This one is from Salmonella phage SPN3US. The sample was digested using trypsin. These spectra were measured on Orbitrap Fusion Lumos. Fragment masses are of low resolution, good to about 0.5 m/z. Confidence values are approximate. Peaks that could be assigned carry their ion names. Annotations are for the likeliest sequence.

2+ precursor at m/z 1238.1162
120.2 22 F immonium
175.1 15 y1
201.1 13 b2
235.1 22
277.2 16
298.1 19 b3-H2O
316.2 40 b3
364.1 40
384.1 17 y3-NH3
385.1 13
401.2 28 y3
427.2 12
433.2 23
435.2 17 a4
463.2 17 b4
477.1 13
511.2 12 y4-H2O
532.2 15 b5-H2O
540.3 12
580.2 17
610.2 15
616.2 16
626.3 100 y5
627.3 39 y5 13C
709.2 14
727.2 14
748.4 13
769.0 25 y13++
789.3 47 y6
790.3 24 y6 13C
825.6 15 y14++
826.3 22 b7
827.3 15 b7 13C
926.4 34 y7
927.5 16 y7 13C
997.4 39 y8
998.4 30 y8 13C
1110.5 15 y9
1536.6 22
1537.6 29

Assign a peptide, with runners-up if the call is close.
- VTDFSFELPESLIAHYPQPER, probability 0.99

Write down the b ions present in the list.
b2, b3, b4 and b7.

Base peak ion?
m/z 626.3 represents y5, namely the last 5 residues (PQPER), charge 1+.

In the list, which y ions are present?
y1, y3, y5, y6, y7, y8, y9, y13 and y14.

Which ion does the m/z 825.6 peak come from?
The peak at m/z 825.6 is the ion y14++, which here means the last 14 residues (LPESLIAHYPQPER), charge 2+.